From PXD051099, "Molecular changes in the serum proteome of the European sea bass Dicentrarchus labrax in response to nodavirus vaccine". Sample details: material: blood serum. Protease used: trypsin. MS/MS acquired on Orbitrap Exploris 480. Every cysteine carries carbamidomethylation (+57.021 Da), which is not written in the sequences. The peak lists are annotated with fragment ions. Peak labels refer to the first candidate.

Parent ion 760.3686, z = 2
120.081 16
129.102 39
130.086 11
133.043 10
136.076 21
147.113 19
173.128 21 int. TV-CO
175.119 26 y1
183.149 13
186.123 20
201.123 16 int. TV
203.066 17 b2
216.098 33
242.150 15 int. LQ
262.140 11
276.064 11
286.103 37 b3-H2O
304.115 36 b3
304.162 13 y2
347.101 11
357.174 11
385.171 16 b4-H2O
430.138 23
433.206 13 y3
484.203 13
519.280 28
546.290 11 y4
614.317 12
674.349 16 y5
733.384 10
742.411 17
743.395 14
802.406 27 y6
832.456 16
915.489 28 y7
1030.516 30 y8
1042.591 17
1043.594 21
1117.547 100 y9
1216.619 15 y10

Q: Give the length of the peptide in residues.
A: 13 residues in total.

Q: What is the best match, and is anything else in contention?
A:
1. SN[Deamidated]TVSDLQQLEER (secure)

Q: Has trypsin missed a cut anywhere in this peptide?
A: No missed sites.

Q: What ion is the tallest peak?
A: The signal at m/z 1117.547 is annotated y9: the last 9 residues (SDLQQLEER), charge 1+.

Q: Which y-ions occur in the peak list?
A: y1, y2, y3, y4, y5, y6, y7, y8, y9 and y10.